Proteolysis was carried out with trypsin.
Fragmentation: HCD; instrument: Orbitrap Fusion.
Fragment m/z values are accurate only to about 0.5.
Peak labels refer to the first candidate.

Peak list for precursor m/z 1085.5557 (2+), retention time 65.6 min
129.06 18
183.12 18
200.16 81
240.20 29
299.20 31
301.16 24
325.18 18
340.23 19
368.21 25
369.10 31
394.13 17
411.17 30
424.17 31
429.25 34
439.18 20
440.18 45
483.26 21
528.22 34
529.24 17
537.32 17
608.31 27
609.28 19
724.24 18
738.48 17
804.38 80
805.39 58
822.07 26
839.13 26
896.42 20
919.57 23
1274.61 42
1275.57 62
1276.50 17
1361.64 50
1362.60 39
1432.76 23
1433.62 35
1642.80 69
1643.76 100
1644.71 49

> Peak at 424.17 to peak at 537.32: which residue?
Observed 113.15, residue mass 113.08, matched to leucine or isoleucine (L/I).

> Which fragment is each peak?
* 424.17 = y3
* 537.32 = y4
* 804.38 = y7
* 919.57 = y8
* 1274.61 = y11
* 1361.64 = y12
* 1432.76 = y13
* 1642.80 = y15
* 822.07 = y15(2+)
* 200.16 = b2
* 299.20 = b3
* 528.22 = b6
* 738.48 = b8
* 896.42 = b10
* 129.06 = y1-H2O
* 183.12 = b2-NH3
* 368.21 = b4-H2O
* 369.10 = b4-NH3
* 439.18 = b5-H2O
* 440.18 = b5-NH3
* 429.25 = a5
* 608.31 = y5 or b7-NH3
* 1362.60 = y12 iso1

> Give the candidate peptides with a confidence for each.
AQVSAAPLASPEEDPVALYNK
Probability correct: 0.99